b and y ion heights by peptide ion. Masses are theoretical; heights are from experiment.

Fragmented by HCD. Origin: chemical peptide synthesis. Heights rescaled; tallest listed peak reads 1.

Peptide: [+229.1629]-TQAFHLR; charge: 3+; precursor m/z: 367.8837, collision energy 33
175.119 ... 0.72 [y(1)]
213.135 ... 0.55 [y(3)++]
286.669 ... 0.13 [y(4)++]
288.203 ... 0.69 [y(2)]
331.218 ... 0.37 [b(1)]
425.262 ... 1.00 [y(3)]
459.276 ... 0.96 [b(2)]
530.314 ... 0.72 [b(3)]
572.330 ... 0.37 [y(4)]
643.367 ... 0.15 [y(5)]
677.382 ... 0.15 [b(4)]

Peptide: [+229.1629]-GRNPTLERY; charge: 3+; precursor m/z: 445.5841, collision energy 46
182.081 ... 0.23 [y(1)]
222.150 ... 1.00 [b(2)++]
279.172 ... 0.32 [b(3)++]
287.192 ... 0.45 [b(1)]
327.698 ... 0.04 [b(4)++]
338.182 ... 0.48 [y(2)]
378.222 ... 0.34 [b(5)++]
434.764 ... 0.08 [b(6)++]
443.293 ... 0.30 [b(2)]
467.225 ... 0.32 [y(3)]
499.285 ... 0.17 [b(7)++]
580.309 ... 0.63 [y(4)]
681.357 ... 0.51 [y(5)]
755.436 ... 0.08 [b(5)]
778.409 ... 0.35 [y(6)]
892.452 ... 0.06 [y(7)]

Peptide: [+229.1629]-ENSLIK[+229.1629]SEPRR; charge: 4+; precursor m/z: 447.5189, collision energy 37
175.119 ... 0.35 [y(1)]
214.640 ... 1.00 [y(3)++]
322.677 ... 0.02 [y(5)++]
331.220 ... 0.05 [y(2)]
359.213 ... 0.08 [b(1)]
372.235 ... 0.02 [y(7)+++]
428.273 ... 0.11 [y(3)]
438.940 ... 0.02 [y(9)+++]
473.256 ... 0.16 [b(2)]
476.954 ... 0.04 [y(10)+++]
501.306 ... 0.08 [y(6)++]
538.319 ... 0.06 [b(10)+++]
557.315 ... 0.02 [y(4)]
557.848 ... 0.08 [y(7)++]
560.288 ... 0.39 [b(3)]
572.361 ... 0.08 [b(6)++]
614.390 ... 0.02 [y(8)++]
615.877 ... 0.09 [b(7)++]
644.347 ... 0.04 [y(5)]
657.906 ... 0.04 [y(9)++]
673.372 ... 0.21 [b(4)]
680.398 ... 0.27 [b(8)++]
714.928 ... 0.02 [y(10)++]
786.456 ... 0.07 [b(5)]

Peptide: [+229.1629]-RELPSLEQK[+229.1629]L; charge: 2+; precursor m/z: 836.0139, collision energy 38
132.102 ... 0.04 [y(1)]
386.271 ... 0.73 [b(1)]
489.360 ... 0.36 [y(2)]
515.314 ... 0.39 [b(2)]
591.838 ... 0.05 [b(8)++]
617.418 ... 0.44 [y(3)]
628.398 ... 0.28 [b(3)]
746.461 ... 0.17 [y(4)]
770.467 ... 1.00 [b(9)++]
812.483 ... 0.11 [b(5)]
859.545 ... 0.10 [y(5)]
925.567 ... 0.08 [b(6)]
946.577 ... 0.06 [y(6)]
1043.630 ... 0.50 [y(7)]
1054.609 ... 0.29 [b(7)]
1156.714 ... 0.21 [y(8)]
1182.668 ... 0.15 [b(8)]
1285.756 ... 0.22 [y(9)]

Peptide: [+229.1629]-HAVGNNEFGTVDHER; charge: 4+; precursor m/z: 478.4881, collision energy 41
175.119 ... 0.48 [y(1)]
184.118 ... 0.18 [b(1)++]
186.087 ... 0.03 [y(4)+++]
219.637 ... 0.12 [b(2)++]
221.114 ... 0.09 [y(3)++]
269.171 ... 0.06 [b(3)++]
278.627 ... 0.05 [y(4)++]
297.682 ... 0.07 [b(4)++]
304.162 ... 0.14 [y(2)]
328.162 ... 0.07 [y(5)++]
354.703 ... 0.14 [b(5)++]
367.229 ... 1.00 [b(1)]
378.685 ... 0.02 [y(6)++]
407.196 ... 0.07 [y(7)++]
411.725 ... 0.13 [b(6)++]
438.266 ... 0.82 [b(2)]
441.220 ... 0.75 [y(3)]
476.246 ... 0.07 [b(7)++]
537.335 ... 0.26 [b(3)]
556.247 ... 0.37 [y(4)]
594.356 ... 0.13 [b(4)]
655.316 ... 0.19 [y(5)]
678.349 ... 0.02 [b(11)++]
708.399 ... 0.11 [b(5)]
756.363 ... 0.08 [y(6)]
813.385 ... 0.31 [y(7)]
822.442 ... 0.04 [b(6)]
960.453 ... 0.11 [y(8)]

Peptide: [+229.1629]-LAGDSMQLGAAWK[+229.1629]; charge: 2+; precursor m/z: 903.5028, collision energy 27
343.254 ... 0.51 [b(1)]
376.276 ... 0.59 [y(1)]
414.291 ... 0.34 [b(2)]
471.313 ... 0.09 [b(3)]
562.355 ... 0.44 [y(2)]
586.340 ... 1.00 [b(4)]
633.392 ... 0.30 [y(3)]
673.372 ... 0.13 [b(5)]
704.429 ... 0.11 [y(4)]
761.451 ... 0.45 [y(5)]
804.412 ... 0.16 [b(6)]
874.535 ... 0.23 [y(6)]
932.471 ... 0.27 [b(7)]
1002.593 ... 0.15 [y(7)]
1045.555 ... 0.23 [b(8)]
1102.576 ... 0.06 [b(9)]
1133.634 ... 0.06 [y(8)]
1173.614 ... 0.11 [b(10)]
1220.666 ... 0.37 [y(9)]
1244.651 ... 0.14 [b(11)]
1335.693 ... 0.04 [y(10)]
1392.714 ... 0.07 [y(11)]
1430.730 ... 0.07 [b(12)]
1463.751 ... 0.08 [y(12)]

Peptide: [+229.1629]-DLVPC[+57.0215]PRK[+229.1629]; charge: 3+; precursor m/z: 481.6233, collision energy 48
315.218 ... 0.06 [y(3)++]
345.197 ... 1.00 [b(1)]
376.276 ... 0.36 [y(1)]
443.760 ... 0.13 [y(5)++]
458.281 ... 0.93 [b(2)]
493.294 ... 0.02 [y(6)++]
549.836 ... 0.04 [y(7)++]
557.350 ... 0.46 [b(3)]
629.430 ... 0.01 [y(3)]
789.460 ... 0.01 [y(4)]
814.433 ... 0.02 [b(5)]
886.513 ... 0.08 [y(5)]

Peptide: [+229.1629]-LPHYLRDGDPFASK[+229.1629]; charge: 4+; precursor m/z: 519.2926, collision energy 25
232.158 ... 0.11 [y(2)++]
267.676 ... 0.09 [y(3)++]
289.187 ... 0.09 [b(3)++]
343.254 ... 0.05 [b(1)]
370.718 ... 0.02 [b(4)++]
375.552 ... 0.01 [b(7)+++]
376.276 ... 0.27 [y(1)]
389.737 ... 0.05 [y(5)++]
432.901 ... 0.81 [b(9)+++]
440.307 ... 0.02 [b(2)]
463.308 ... 1.00 [y(2)]
465.252 ... 0.64 [b(10)+++]
514.275 ... 0.29 [b(11)+++]
534.345 ... 0.82 [y(3)]
537.954 ... 0.23 [b(12)+++]
562.824 ... 0.01 [b(7)++]
566.965 ... 0.03 [b(13)+++]
577.366 ... 0.02 [b(3)]
648.849 ... 0.75 [b(9)++]
667.867 ... 0.03 [y(10)++]
681.413 ... 0.05 [y(4)]
697.375 ... 0.81 [b(10)++]
749.399 ... 0.06 [y(11)++]
770.909 ... 0.56 [b(11)++]
778.466 ... 0.13 [y(5)]
806.428 ... 0.10 [b(12)++]

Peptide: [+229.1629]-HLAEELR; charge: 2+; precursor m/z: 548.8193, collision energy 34
175.119 ... 0.58 [y(1)]
288.203 ... 1.00 [y(2)]
340.700 ... 0.10 [b(4)++]
367.229 ... 0.31 [b(1)]
405.221 ... 0.22 [b(5)++]
417.246 ... 0.17 [y(3)]
461.763 ... 0.02 [b(6)++]
480.313 ... 0.20 [b(2)]
546.288 ... 0.05 [y(4)]
551.350 ... 0.16 [b(3)]
617.325 ... 0.16 [y(5)]
680.393 ... 0.27 [b(4)]
730.409 ... 0.30 [y(6)]
809.435 ... 0.74 [b(5)]
922.520 ... 0.16 [b(6)]

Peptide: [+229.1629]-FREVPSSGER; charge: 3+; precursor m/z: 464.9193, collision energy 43
175.119 ... 0.78 [y(1)]
267.173 ... 0.48 [b(2)++]
304.162 ... 0.02 [y(2)]
316.654 ... 0.10 [y(6)++]
331.695 ... 0.36 [b(3)++]
361.183 ... 0.09 [y(3)]
377.239 ... 0.19 [b(1)]
381.229 ... 0.14 [b(4)++]
429.755 ... 0.06 [b(5)++]
448.215 ... 0.27 [y(4)]
473.271 ... 0.13 [b(6)++]
508.760 ... 0.03 [y(9)++]
516.787 ... 0.09 [b(7)++]
533.340 ... 0.03 [b(2)]
535.247 ... 0.57 [y(5)]
545.298 ... 0.11 [b(8)++]
609.819 ... 0.12 [b(9)++]
632.300 ... 1.00 [y(6)]
662.382 ... 0.06 [b(3)]
731.368 ... 0.14 [y(7)]
761.451 ... 0.04 [b(4)]
860.411 ... 0.11 [y(8)]
945.536 ... 0.01 [b(6)]

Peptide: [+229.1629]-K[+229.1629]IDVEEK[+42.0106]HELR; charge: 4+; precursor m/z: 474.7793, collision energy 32
175.119 ... 0.19 [y(1)]
277.656 ... 0.60 [y(4)++]
288.203 ... 0.46 [y(2)]
294.218 ... 0.06 [b(1)++]
350.760 ... 0.04 [b(2)++]
362.709 ... 0.60 [y(5)++]
408.273 ... 0.88 [b(3)++]
417.246 ... 0.70 [y(3)]
427.230 ... 0.09 [y(6)++]
457.807 ... 0.25 [b(4)++]
491.751 ... 0.02 [y(7)++]
493.957 ... 0.21 [b(8)+++]
522.329 ... 0.71 [b(5)++]
536.971 ... 0.25 [b(9)+++]
541.285 ... 0.10 [y(8)++]
554.305 ... 0.85 [y(4)]
574.666 ... 0.09 [b(10)+++]
586.850 ... 1.00 [b(6)++]
598.799 ... 0.02 [y(9)++]
655.341 ... 0.01 [y(10)++]
671.903 ... 0.41 [b(7)++]
724.410 ... 0.11 [y(5)]
815.539 ... 0.01 [b(3)]
853.453 ... 0.07 [y(6)]
914.608 ... 0.01 [b(4)]
982.495 ... 0.03 [y(7)]

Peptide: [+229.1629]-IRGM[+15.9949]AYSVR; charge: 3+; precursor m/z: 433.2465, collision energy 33
175.119 ... 1.00 [y(1)]
250.181 ... 0.19 [b(2)++]
262.645 ... 0.08 [y(4)++]
274.187 ... 0.16 [y(2)]
278.692 ... 0.06 [b(3)++]
298.164 ... 0.02 [y(5)++]
343.254 ... 0.09 [b(1)]
352.210 ... 0.04 [b(4)++]
361.219 ... 0.69 [y(3)]
371.681 ... 0.02 [y(6)++]
387.728 ... 0.06 [b(5)++]
469.260 ... 0.15 [b(6)++]
512.776 ... 0.60 [b(7)++]
524.283 ... 0.61 [y(4)]
562.310 ... 0.19 [b(8)++]
595.320 ... 0.47 [y(5)]
799.377 ... 0.01 [y(7)]
1024.545 ... 0.03 [b(7)]